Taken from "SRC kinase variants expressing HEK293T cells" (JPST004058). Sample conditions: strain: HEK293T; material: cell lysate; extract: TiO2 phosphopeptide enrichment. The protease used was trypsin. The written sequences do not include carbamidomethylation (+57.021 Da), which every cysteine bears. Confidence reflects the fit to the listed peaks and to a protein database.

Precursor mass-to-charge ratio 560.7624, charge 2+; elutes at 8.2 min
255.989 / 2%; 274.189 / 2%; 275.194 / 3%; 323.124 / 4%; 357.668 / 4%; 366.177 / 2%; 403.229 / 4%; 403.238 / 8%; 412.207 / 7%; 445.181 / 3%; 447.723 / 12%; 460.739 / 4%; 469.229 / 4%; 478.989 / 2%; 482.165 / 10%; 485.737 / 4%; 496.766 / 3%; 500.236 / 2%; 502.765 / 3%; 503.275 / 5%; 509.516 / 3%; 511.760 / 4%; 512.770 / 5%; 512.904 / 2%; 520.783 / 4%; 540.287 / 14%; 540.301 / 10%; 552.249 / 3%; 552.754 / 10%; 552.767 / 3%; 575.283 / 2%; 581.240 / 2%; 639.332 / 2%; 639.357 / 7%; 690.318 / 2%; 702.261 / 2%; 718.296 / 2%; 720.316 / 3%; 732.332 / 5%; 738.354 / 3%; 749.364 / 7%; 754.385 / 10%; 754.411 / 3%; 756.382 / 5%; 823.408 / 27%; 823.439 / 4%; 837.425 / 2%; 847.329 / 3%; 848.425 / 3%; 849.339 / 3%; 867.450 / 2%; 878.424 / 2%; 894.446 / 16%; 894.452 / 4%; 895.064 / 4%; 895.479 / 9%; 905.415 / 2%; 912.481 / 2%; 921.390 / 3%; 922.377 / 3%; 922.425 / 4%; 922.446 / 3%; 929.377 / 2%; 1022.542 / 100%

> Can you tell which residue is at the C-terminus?
R = arginine.

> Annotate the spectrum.
y2+ +VR = 274.189, y3+ +E = 403.229, y4+ +H = 540.287, y5+ +V = 639.357, y6+ +D = 754.385, y7+ +S[Phospho] = 921.390, b4+ = 482.165, b5+ +V = 581.240, b6+ +H = 718.296, b7+ +E = 847.329, y7-H3PO4+ = 823.408, y7-H3PO4++ = 412.207, y8-H3PO4+ = 894.446, y8-H3PO4++ = 447.723, b7-H3PO4+ = 749.364, b8-H3PO4+ = 848.425, b8-NH3+ = 929.377, precursor-NH3++ = 552.249, internal VHE = 366.177

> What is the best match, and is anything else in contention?
KAS[Phospho]DVHEVR
Reliability: 99%

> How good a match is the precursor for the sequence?
Theory gives m/z 560.7610; the error is then +2.5 ppm.

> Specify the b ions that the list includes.
b4, b5, b6 and b7.

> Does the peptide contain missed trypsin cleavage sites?
Cleavage did not occur after K1; the total is 1.